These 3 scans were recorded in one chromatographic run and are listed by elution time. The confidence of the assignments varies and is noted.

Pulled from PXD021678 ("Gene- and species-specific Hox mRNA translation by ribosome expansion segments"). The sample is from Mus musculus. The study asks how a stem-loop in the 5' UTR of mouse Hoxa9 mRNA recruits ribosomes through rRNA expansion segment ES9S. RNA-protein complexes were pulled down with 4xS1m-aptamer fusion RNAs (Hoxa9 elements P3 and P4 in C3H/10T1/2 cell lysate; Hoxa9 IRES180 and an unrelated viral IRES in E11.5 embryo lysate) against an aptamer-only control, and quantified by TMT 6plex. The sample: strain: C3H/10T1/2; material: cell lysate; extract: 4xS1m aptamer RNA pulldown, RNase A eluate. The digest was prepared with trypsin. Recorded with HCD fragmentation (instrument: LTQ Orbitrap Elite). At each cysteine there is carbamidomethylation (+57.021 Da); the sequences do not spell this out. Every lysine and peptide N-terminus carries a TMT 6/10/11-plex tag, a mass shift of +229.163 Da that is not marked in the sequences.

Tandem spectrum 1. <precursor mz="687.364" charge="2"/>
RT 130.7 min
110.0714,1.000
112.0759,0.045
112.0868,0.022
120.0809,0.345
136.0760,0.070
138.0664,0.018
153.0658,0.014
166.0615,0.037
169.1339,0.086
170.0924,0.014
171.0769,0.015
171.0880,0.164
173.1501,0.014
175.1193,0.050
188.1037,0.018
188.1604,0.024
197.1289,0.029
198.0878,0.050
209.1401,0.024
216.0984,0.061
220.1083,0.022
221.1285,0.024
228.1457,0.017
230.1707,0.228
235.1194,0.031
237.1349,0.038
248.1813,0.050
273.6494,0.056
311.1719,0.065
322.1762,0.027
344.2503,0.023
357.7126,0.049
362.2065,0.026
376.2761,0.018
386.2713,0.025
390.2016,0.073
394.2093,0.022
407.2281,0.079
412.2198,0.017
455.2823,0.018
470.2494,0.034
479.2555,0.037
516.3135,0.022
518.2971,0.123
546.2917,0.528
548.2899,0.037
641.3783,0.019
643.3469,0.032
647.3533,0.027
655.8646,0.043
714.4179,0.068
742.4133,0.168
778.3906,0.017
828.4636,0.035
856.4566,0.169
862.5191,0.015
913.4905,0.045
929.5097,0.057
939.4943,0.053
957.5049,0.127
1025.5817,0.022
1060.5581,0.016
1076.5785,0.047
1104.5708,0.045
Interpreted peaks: -
Possible identities: no reliable match

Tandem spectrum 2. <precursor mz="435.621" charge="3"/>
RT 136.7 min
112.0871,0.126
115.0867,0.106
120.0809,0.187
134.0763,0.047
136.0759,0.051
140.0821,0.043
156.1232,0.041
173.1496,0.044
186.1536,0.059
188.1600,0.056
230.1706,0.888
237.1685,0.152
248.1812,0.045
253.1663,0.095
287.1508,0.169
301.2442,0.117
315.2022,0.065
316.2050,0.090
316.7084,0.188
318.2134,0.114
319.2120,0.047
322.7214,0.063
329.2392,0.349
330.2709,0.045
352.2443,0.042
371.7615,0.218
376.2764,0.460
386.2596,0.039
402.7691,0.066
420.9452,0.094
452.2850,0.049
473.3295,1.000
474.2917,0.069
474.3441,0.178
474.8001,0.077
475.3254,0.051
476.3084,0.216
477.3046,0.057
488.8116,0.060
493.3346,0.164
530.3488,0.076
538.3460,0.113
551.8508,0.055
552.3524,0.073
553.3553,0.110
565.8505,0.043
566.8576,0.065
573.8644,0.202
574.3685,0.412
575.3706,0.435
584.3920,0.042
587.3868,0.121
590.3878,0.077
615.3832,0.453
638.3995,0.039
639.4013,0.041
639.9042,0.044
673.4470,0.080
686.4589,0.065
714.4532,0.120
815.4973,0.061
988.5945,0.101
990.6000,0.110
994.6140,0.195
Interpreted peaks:
- 376.2764: y1+ +K
- 473.3295: y2+ +P
- 237.1685: y2++
- 673.4470: y4+ +VT
- 488.8116: y6++ +FR
- 329.2392: b1+ +V
- 476.3084: b2+ +F
- 316.7084: b3++ +R
- 615.3832: b3-NH3+
- 714.4532: b4-NH3+
- 815.4973: b5-NH3+
- 301.2442: a1+
- 112.0871: Imm-R-NH3
- 120.0809: Imm-F
- 230.1706: tag ion
Possible identities:
1. VFRVTPK | strong, 90%
Calculated mass: 1303.8382 Da | Backbone bonds with an ion: 5 of 6 | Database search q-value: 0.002

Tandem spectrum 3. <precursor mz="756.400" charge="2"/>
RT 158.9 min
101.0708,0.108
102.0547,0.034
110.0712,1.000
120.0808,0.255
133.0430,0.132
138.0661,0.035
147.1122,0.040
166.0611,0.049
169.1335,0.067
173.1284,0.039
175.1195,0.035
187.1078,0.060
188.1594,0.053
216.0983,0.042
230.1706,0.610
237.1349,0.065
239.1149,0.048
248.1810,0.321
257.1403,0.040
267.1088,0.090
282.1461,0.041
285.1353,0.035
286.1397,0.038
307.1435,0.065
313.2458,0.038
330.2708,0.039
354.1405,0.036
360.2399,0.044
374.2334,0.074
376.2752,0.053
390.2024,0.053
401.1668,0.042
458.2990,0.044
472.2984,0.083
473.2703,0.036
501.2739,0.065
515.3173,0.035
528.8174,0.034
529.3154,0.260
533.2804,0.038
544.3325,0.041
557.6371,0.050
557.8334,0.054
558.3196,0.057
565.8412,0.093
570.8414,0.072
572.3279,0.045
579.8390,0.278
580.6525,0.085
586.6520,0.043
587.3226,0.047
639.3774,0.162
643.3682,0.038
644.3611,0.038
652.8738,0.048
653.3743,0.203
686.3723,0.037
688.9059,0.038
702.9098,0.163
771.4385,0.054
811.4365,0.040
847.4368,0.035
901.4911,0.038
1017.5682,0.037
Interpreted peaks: -
Possible identities: no confident match